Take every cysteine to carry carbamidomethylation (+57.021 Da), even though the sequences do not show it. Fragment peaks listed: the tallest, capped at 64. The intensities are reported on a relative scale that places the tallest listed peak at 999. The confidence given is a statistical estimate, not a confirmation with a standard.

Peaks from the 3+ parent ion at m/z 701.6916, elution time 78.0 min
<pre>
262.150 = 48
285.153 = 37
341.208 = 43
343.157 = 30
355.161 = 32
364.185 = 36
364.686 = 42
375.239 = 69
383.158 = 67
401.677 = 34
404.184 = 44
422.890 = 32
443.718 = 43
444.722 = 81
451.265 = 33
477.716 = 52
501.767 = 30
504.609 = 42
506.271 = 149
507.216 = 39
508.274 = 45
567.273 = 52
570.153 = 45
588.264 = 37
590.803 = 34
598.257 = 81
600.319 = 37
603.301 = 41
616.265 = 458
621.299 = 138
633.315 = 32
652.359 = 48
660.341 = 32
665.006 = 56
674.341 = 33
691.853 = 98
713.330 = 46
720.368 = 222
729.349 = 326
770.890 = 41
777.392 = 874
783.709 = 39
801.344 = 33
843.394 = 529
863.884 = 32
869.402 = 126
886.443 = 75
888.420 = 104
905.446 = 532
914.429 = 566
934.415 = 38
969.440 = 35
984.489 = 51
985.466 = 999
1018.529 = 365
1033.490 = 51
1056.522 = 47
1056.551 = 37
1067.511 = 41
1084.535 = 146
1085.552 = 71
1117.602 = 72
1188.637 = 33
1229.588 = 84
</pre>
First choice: DRGATDINAAVLQGVDMISR isolated at M+1 (prob. 0.90)
Modifications: none
Formula: C86H148N28O31S
Theoretical neutral mass: 2101.0586 Da
Cleavages seen: 12 of 19
Measured neutral mass: 2102.053 Da (M+1 peak)
Order taken from the database: D1-D6, M17-I18, S19-R20
Peak identities:
- 985.466: b(10)
- 777.392: y(7)
- 914.429: b(9)
- 905.446: y(8)
- 843.394: b(8)
- 616.265: b(6)
- 1018.529: y(9)
- 729.349: b(7)
- 720.368: y(6)
- 506.271: y(4)
- 1084.535: b(11)
- 621.299: y(5)
- 888.420: y(8)-17
- 691.853: b(14)^2
- 598.257: b(6)-18
- 1117.602: y(10)
- 262.150: y(2)
- 1067.511: b(11)-17
- 285.153: int QGV
- 590.803: b(12)-17^2
- 1188.637: y(11)
- 343.157: int DIN

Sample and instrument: Enzymatic digestion was performed using trypsin. Instrument used: timsTOF Pro.